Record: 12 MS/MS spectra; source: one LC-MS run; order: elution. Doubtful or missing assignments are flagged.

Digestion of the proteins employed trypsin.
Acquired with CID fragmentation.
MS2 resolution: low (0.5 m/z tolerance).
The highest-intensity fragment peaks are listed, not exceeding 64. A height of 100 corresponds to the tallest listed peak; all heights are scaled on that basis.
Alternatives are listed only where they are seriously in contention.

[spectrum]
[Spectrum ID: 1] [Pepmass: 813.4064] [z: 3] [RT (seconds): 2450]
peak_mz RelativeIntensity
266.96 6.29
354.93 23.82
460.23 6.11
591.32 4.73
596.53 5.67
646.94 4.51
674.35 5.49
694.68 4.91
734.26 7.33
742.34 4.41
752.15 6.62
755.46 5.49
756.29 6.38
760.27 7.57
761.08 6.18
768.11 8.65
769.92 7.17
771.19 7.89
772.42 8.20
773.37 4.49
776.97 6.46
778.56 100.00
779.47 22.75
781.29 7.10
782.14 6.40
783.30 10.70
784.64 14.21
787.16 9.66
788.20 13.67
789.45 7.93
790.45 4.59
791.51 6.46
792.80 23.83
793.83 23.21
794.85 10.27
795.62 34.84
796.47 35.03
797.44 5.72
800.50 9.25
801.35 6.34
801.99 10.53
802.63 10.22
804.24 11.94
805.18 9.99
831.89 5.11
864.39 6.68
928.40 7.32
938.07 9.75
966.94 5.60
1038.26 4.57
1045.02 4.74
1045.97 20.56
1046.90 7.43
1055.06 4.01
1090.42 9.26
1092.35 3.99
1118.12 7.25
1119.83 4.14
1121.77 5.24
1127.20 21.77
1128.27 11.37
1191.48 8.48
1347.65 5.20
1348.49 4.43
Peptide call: GLPGAVGEPGAKGAMGPAGPDGHQGPR
Chance of being right: 40%
Fragment assignments:
y14 2+: 674.35
b9: 778.56
b9 13C: 779.47
y17 2+: 802.63
y26 2+: 1191.48
y14: 1347.65
y14 13C: 1348.49

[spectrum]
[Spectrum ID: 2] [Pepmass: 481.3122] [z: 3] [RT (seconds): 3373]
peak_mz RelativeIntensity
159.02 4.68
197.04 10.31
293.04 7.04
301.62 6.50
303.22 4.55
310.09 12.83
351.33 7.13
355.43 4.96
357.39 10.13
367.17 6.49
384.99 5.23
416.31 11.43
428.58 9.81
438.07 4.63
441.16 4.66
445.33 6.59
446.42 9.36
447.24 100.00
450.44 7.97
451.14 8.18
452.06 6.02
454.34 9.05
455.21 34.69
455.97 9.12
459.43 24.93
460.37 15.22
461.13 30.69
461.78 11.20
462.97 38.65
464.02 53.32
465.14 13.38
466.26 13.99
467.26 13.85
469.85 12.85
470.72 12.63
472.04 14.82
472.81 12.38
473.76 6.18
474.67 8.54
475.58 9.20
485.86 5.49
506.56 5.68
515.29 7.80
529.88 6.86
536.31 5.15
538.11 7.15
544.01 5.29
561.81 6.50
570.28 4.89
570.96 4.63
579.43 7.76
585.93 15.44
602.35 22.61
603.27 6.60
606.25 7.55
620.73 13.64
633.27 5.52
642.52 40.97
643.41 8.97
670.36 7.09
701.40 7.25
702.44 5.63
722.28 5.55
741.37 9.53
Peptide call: SALLRTVVSVLKR
Chance of being right: 99%
Calculated monoisotopic mass: 1440.9140 Da | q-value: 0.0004
Fragment assignments:
b2: 159.02
y2: 303.22
y6 2+: 351.33
y3: 416.31
y8 2+: 451.14
b9-H2O 2+: 455.21
b9 2+: 464.02
prec-H2O 3+: 475.58
y4: 515.29
y10 2+: 585.93
y5: 602.35
y5 13C: 603.27
y11 2+ or b6: 642.52
y6: 701.40
b7: 741.37

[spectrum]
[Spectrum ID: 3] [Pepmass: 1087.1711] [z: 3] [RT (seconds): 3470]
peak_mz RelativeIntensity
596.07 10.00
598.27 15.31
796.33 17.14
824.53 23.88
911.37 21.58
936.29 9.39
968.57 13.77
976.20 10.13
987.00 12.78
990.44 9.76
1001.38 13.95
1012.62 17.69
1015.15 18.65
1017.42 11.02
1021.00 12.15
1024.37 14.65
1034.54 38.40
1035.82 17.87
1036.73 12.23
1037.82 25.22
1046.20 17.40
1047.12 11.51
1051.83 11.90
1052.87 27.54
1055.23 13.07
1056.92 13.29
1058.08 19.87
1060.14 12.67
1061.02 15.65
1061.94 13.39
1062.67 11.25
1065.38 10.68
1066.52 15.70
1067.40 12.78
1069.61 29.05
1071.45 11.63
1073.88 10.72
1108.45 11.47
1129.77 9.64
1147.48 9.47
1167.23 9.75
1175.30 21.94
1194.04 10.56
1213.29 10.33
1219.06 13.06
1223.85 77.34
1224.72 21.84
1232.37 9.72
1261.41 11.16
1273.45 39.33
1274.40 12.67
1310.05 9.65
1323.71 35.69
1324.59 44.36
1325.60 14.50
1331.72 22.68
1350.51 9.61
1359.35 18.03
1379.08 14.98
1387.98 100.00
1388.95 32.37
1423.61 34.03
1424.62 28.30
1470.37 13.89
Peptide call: AETLAGATVDDTDGSSGTRELWDSPEPASAPR
Chance of being right: 90%
Calculated monoisotopic mass: 3258.4913 Da | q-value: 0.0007
Fragment assignments:
y6: 598.27
b9-H2O: 796.33
y8: 824.53
y9: 911.37
y29 3+: 987.00
y20 2+: 1058.08
y21 2+ or b22-H2O 2+: 1108.45
b23 2+: 1175.30
y23 2+: 1223.85
y24 2+: 1273.45
y25 2+: 1323.71
b26 2+: 1331.72
y26 2+: 1359.35
y27 2+: 1387.98
y28 2+: 1423.61

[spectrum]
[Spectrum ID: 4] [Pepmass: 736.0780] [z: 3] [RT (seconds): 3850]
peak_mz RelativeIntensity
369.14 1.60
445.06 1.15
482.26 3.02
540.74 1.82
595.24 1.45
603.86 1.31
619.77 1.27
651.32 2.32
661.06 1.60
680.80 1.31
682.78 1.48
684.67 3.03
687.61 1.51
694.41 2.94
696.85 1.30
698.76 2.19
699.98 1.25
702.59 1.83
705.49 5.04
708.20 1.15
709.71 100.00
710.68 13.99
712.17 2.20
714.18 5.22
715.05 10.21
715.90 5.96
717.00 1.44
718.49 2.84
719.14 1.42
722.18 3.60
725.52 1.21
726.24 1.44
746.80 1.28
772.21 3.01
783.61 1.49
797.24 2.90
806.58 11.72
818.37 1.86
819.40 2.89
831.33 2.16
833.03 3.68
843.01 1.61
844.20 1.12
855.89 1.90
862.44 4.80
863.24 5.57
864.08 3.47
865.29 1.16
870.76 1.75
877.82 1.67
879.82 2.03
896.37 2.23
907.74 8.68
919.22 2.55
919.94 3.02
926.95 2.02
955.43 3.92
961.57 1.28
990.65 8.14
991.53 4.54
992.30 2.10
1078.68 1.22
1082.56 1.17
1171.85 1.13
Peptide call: VRILSQLGSAVELNEDIPPR
Chance of being right: 90%
Calculated monoisotopic mass: 2205.2117 Da | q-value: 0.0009
Fragment assignments:
y15 2+: 819.40

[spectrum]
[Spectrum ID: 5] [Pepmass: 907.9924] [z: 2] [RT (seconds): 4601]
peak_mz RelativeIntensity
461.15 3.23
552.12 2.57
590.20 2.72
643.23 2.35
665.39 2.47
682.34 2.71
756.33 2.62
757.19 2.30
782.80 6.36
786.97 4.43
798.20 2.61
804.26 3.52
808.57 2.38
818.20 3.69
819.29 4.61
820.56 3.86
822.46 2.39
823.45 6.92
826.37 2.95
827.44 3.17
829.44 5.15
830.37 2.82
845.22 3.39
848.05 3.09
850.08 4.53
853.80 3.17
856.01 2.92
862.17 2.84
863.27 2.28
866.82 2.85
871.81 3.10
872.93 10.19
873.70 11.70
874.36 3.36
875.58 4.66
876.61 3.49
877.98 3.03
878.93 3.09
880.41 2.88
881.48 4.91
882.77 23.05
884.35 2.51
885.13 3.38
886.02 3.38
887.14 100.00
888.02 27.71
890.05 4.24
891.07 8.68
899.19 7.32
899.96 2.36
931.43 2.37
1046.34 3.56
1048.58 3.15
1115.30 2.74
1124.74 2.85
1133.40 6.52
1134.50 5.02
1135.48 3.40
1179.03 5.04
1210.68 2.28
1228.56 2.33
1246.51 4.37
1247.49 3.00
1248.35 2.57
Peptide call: QVLEVLSDLDLEQVSK
Chance of being right: 90%
Calculated monoisotopic mass: 1813.9673 Da | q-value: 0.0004
Fragment assignments:
y4: 461.15
b5-NH3: 552.12
y5: 590.20
b6-NH3: 665.39
b6: 682.34
y7: 818.20
b8: 884.35
y8: 931.43
y9: 1046.34
y10: 1133.40
y10 13C: 1134.50
y11-H2O: 1228.56
y11: 1246.51
y11 13C: 1247.49

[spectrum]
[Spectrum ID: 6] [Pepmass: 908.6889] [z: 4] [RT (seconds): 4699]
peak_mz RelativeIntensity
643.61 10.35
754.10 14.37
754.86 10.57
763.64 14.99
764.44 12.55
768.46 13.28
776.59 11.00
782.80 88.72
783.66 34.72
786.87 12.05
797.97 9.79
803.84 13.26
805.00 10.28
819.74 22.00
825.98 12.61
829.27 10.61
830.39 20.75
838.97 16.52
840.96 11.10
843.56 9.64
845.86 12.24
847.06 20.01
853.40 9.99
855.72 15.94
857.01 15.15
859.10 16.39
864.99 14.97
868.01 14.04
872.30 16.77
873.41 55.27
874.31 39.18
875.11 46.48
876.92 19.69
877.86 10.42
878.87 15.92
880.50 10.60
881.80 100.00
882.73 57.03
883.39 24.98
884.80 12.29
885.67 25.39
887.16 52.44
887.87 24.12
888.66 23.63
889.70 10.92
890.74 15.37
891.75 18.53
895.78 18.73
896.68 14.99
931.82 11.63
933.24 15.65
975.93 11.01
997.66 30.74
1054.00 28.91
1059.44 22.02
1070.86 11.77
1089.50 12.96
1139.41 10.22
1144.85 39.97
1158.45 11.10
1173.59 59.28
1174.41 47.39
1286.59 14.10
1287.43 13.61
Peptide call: TVC(cam)IYGHLDVQPAALEDGWDSEPFTLVEREGK
Chance of being right: 90%
Calculated monoisotopic mass: 3630.7301 Da | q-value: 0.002
Fragment assignments:
b14 2+: 763.64
y21 3+: 782.80
y7: 830.39
y16 2+ or b17-H2O 2+: 933.24
y17 2+: 997.66
b9: 1059.44
y19 2+: 1089.50
y30 3+: 1144.85
b10: 1158.45
y21 2+: 1173.59
b11: 1286.59

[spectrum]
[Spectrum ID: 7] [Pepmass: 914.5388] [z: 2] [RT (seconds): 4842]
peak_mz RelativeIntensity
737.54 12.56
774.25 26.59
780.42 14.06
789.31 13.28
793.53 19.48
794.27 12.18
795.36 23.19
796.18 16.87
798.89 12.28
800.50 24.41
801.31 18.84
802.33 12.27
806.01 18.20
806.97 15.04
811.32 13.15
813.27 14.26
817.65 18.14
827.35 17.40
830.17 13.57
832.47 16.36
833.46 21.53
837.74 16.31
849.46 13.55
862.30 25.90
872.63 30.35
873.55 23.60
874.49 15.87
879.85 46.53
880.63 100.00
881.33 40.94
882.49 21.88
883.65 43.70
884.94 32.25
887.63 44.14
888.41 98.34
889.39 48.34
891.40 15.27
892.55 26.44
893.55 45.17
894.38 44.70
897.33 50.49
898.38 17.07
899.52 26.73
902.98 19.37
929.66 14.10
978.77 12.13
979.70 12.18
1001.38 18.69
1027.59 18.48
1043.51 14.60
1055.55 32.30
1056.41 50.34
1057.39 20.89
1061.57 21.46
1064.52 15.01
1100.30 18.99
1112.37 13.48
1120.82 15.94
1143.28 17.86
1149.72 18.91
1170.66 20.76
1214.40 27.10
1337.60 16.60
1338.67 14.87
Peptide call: TNITLANVIRQLGSLSK
Chance of being right: 90%
Calculated monoisotopic mass: 1827.0578 Da | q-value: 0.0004
Fragment assignments:
b8: 827.35
y8: 888.41
y8 13C: 889.39

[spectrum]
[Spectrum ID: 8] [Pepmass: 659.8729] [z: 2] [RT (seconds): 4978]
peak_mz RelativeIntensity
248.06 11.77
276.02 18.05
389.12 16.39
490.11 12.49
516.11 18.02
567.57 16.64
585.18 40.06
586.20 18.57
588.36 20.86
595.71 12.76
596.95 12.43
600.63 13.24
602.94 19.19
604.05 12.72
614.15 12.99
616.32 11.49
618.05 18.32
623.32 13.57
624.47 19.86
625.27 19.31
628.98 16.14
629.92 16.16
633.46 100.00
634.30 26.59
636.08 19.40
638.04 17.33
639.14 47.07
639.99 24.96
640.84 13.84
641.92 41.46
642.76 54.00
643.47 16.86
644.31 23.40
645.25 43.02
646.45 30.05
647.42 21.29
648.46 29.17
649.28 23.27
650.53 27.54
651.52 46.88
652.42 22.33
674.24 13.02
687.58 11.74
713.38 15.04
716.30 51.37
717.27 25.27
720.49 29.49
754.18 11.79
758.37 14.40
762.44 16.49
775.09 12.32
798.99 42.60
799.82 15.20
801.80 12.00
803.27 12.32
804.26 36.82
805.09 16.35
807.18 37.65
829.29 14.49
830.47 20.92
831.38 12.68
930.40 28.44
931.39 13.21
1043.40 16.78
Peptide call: TWLDSAKEIKK
Chance of being right: 45%
Fragment assignments:
b4: 516.11
b5-H2O: 585.18
b5-H2O 13C: 586.20
y5: 645.25
b6: 674.24
y6: 716.30
y6 13C: 717.27

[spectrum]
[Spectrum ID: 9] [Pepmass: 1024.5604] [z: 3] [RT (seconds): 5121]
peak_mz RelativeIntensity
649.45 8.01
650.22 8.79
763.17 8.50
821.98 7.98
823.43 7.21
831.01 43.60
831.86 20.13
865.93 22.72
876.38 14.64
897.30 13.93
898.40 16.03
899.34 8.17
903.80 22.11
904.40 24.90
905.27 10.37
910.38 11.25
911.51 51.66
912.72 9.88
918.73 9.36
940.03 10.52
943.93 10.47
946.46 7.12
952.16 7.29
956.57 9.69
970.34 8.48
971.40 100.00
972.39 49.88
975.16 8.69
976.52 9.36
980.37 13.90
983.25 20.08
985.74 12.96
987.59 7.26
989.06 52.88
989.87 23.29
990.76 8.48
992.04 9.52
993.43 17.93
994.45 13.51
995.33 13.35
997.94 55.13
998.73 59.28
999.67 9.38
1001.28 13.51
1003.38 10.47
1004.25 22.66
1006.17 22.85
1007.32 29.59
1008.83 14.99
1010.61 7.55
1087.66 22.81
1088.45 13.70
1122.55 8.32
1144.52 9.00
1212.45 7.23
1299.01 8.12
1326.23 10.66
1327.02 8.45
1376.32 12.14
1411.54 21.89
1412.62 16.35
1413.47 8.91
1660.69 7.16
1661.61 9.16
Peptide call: LIDVKDTLPVGFIPIQETVDTQEVVFR
Chance of being right: 90%
Calculated monoisotopic mass: 3070.6591 Da | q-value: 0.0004
Fragment assignments:
y5: 649.45
y14-H2O 2+: 821.98
y14 2+: 831.01
b8: 898.40
b8 13C: 899.34
b17 2+: 940.03
y16-H2O 2+: 952.16
y17 2+: 989.06
y8: 993.43
y8 13C: 994.45
y19 2+: 1087.66
y20 2+: 1144.52
b22 2+: 1212.45
b24 2+: 1326.23
b13: 1411.54
b13 13C: 1412.62
y14: 1660.69
y14 13C: 1661.61

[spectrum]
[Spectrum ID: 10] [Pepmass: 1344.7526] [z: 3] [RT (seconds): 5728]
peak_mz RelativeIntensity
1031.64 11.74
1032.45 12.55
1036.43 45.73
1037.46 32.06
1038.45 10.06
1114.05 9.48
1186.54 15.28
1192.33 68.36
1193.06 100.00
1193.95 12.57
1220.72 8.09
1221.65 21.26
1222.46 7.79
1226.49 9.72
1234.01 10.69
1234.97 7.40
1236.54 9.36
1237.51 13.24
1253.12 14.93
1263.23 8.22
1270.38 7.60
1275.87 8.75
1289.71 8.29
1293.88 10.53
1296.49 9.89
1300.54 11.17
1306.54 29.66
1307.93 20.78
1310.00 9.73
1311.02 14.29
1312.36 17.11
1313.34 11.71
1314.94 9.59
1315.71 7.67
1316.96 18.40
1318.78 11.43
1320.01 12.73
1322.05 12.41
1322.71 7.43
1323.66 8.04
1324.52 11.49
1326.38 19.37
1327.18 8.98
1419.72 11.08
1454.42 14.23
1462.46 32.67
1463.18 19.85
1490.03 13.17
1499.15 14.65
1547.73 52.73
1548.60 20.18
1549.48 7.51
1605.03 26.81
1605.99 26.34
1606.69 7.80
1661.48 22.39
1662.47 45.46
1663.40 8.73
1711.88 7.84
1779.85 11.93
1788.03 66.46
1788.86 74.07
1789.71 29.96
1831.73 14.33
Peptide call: LGSLSPGVLDGLSQLQELYLQNNDLKSLPPGLLLPTTK
Chance of being right: 90%
Calculated monoisotopic mass: 4031.2194 Da | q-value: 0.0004
Fragment assignments:
y19 2+: 1031.64
y10: 1036.43
y10 13C: 1037.46
y33 3+: 1192.33
b23 2+: 1220.72
b14: 1324.52
b15-H2O: 1419.72
y26 2+: 1462.46
b28 2+: 1499.15
y28 2+ or b29 2+: 1547.73
y29 2+: 1605.03
y30 2+: 1661.48
y33 2+: 1788.03
y34 2+: 1831.73

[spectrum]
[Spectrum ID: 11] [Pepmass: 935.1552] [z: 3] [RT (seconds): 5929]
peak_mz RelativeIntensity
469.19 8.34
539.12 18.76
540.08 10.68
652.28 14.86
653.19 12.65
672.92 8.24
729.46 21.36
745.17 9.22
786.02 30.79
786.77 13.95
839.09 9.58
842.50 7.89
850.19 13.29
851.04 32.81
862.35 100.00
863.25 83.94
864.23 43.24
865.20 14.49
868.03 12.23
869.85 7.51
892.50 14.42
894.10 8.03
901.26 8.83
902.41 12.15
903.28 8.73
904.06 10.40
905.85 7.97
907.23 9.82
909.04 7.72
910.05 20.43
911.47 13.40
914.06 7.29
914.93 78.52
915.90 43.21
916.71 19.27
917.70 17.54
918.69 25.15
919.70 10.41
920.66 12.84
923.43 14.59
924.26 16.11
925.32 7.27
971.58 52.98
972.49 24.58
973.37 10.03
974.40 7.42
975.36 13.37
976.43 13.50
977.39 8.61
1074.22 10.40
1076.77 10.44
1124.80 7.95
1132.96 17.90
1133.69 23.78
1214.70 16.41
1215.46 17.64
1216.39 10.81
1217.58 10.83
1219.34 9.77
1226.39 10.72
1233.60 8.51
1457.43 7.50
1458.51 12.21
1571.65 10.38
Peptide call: AVKALVSSVIDNFNIASDPLISDSGDR
Chance of being right: 90%
Calculated monoisotopic mass: 2802.4400 Da | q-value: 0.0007
Fragment assignments:
b13 2+: 672.92
y8: 862.35
b18-H2O 2+: 914.06
y17 2+: 918.69
b18 2+: 923.43
b19 2+: 971.58
y18 2+: 975.36
y12-NH3: 1215.46
y12-NH3 13C: 1216.39
y23 2+: 1217.58

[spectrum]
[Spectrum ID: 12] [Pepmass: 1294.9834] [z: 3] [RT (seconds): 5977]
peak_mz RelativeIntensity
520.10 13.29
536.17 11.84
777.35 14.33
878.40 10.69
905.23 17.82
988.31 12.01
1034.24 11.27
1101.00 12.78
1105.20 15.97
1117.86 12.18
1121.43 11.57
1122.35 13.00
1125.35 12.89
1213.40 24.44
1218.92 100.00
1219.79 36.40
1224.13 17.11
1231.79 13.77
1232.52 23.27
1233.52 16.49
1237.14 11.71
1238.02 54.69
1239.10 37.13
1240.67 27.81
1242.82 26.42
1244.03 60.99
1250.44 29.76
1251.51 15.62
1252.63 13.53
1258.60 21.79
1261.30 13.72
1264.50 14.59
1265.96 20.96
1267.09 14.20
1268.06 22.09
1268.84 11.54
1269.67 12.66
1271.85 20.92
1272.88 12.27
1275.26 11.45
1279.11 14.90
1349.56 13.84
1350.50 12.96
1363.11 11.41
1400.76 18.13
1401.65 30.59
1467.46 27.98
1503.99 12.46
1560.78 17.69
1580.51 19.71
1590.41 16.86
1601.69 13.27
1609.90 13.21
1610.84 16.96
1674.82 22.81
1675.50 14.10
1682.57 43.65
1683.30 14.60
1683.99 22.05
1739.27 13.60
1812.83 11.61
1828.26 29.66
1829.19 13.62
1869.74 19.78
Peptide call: IQLLEEELDRAQEQLATALQNLEEAEKAADESER
Chance of being right: 60%
Fragment assignments:
y4: 520.10
y7: 777.35
b15 2+ or y8: 905.23
y9: 1034.24
b33 3+: 1237.14
y25 2+: 1400.76
b28-H2O 2+: 1580.51
b30 2+: 1682.57